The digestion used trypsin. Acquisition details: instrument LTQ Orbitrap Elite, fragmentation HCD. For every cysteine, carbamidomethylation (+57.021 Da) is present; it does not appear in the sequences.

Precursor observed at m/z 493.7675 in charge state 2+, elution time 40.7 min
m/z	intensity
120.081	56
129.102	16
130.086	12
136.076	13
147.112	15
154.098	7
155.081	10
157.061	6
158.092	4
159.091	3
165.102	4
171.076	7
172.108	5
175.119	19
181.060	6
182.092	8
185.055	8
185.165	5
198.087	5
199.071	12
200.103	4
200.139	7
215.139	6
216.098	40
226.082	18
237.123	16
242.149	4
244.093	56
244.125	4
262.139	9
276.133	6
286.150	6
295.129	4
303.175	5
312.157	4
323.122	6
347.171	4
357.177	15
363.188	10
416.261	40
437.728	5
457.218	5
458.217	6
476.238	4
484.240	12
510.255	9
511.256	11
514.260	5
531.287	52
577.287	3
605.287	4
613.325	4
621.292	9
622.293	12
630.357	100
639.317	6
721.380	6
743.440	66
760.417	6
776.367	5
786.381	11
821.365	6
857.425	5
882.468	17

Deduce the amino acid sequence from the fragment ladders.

Neutral mass 985.520 Da (precursor m/z 493.7675, 2+).

For the y series, read from the C-terminus and start from water plus a proton (19.018):
y1 175.119: +156.101 = R
y2 303.175: +128.056 = Q
y3 416.261: +113.086 = L/I
y4 531.287: +115.026 = D
y5 630.357: +99.070 = V
y6 743.440: +113.083 = L/I
Last y ion to whole peptide (MH+): 243.09 = maybe D + Q, or E + N, or G + W; order not shown

b series, N-terminal end first, starting from the mass of a proton (1.007):
b2 244.093: +243.086 = maybe D + Q, or E + N, or G + W; order not shown
b3 357.177: +113.084 = L/I

Result: {243.086}LVDLQR, incomplete where a mass is shown. Read L as L or I.

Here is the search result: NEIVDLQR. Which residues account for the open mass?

NE weighs 243.086, for the gap of 243.086.
Calculated mass 985.519 Da; observed 985.520 Da.

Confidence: 99%
Peaks accounted for: y1 175.12; y2 303.18; y3 416.26; y4 531.29; y5 630.36; y6 743.44; b2 244.09; b3 357.18; y1-NH3 158.09; y2-NH3 286.15; y4-NH3 514.26; y5-NH3 613.33; b2-H2O 226.08; a2 216.10; int LQ 242.15